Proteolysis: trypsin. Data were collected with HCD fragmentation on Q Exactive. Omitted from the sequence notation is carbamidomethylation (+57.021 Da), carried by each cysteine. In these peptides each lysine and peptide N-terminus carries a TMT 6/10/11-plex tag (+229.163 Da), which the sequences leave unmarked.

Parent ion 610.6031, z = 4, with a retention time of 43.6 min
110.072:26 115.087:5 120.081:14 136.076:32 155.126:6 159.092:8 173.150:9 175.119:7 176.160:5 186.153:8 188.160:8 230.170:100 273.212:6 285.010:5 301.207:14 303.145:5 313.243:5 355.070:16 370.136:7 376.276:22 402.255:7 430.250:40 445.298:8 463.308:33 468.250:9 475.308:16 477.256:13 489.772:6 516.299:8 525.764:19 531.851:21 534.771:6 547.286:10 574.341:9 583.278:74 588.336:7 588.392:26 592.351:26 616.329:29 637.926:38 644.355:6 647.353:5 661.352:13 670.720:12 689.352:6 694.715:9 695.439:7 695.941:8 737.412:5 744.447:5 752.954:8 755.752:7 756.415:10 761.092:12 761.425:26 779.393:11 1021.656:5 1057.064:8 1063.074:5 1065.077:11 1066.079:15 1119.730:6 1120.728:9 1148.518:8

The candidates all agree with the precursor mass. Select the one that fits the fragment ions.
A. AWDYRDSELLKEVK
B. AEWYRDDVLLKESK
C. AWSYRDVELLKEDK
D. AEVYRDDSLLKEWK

Selected: B, AEWYRDDVLLKESK. How many b and y ions match? 2 for A, 18 for B, 3 for C and 6 for D.

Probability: 0.99
Fragment ions:
imm Y: 136.076
imm W: 159.092
whole tag: 230.170
a1: 273.212
b1: 301.207
y1: 376.276
a2: 402.255
b2: 430.250
y2-H2O: 445.298
y2: 463.308
b5++: 468.250
y4++: 475.308
b6++: 525.764
y5++: 531.851
y3-H2O: 574.341
b7++: 583.278
a3: 588.336
y6++: 588.392
y3: 592.351
b3: 616.329
y7++: 637.926
y12+++: 670.720
b9++: 689.352
y8++: 695.439
y8++ isotope: 695.941
y9-NH3++: 744.447
y9++: 752.954
b4: 779.393
b7-NH3: 1148.518